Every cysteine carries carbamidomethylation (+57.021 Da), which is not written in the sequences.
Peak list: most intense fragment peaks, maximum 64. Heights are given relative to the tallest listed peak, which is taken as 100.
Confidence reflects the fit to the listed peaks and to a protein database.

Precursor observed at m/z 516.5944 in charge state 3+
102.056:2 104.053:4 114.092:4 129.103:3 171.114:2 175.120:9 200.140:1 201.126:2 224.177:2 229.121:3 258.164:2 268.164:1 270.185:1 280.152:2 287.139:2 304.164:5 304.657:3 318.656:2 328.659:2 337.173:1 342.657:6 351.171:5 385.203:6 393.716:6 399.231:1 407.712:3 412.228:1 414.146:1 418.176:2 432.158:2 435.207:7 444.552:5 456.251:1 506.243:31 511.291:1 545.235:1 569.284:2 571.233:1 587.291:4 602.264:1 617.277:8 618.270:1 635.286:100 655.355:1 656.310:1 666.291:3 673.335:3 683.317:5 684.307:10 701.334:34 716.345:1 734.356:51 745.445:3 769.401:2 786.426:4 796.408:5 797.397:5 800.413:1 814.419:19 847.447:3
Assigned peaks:
  102.056 imm(E)
  104.053 imm(M)
  114.092 a1
  175.120 y1
  201.126 int(VE-CO)
  229.121 int(VE)
  270.185 b2
  287.139 y2-NH3
  304.164 y2
  342.657 b6-NH3++
  351.171 b6++
  399.231 b3
  407.712 b7++
  418.176 y3-NH3
  432.158 int(EGMN)
  435.207 y3
  456.251 b4
  506.243 y4
  569.284 b5-H2O
  587.291 b5
  617.277 y5-H2O
  635.286 y5
  673.335 a6
  683.317 b6-H2O
  684.307 b6-NH3
  701.334 b6
  716.345 y6-H2O
  734.356 y6
  786.426 a7
  796.408 b7-H2O
  797.397 b7-NH3
  814.419 b7
  847.447 y7
Assignment: [Acetyl]-VKEGMNIVEAMER [almost certain, 99%]
Formula: C64H110N18O22S2 | Calculated mass: 1546.7483 Da | Matched intensity: 86% | Stretches of unproven order: V1-K2

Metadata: The sample material stems from Homo sapiens. Protease used: trypsin. Method used for fragmentation: HCD.